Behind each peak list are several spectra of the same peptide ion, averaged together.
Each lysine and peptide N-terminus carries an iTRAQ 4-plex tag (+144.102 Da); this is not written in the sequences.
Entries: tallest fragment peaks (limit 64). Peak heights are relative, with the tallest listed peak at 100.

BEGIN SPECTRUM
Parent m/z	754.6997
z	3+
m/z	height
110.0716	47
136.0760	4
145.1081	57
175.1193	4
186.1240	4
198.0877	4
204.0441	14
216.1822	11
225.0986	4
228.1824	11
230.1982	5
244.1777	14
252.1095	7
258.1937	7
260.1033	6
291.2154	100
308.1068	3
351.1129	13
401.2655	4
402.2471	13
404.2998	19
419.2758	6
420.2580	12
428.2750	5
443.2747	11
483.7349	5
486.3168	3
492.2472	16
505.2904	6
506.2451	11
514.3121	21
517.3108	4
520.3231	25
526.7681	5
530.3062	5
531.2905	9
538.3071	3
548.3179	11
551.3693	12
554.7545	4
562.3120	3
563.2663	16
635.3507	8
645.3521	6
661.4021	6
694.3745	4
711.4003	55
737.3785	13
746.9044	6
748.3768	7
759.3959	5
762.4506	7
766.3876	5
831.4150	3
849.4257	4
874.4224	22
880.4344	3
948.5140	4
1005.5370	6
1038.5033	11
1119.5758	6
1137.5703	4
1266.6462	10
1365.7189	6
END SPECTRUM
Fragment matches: y1 = 291.2154 | y2 = 419.2758 | y3 = 520.3231 | y4 = 635.3507 | y5 = 766.3876 | y6 = 880.4344 | y8 = 1038.5033 | y9 = 1137.5703 | b1 = 258.1937 | b3 = 443.2747 | b4 = 514.3121 | b5 = 645.3521 | b6 = 759.3959 | b7 = 874.4224 | b8^2 = 506.2451 | b9^2 = 563.2663 | y2-18 = 401.2655 | y2-17 = 402.2471 | y5-18 = 748.3768 | b9-17^2 = 554.7545 | a1 = 230.1982 | a4 = 486.3168 | internal HN = 252.1095 | imm H = 110.0716 | whole tag = 145.1081
Best match: IANAMNDHNVGTNMDTQK, secure, 99%
Stretches of unproven order: A2-N3, G11-T12

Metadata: In terms of species, the sample is from Plasmodium falciparum. Frag. method: HCD.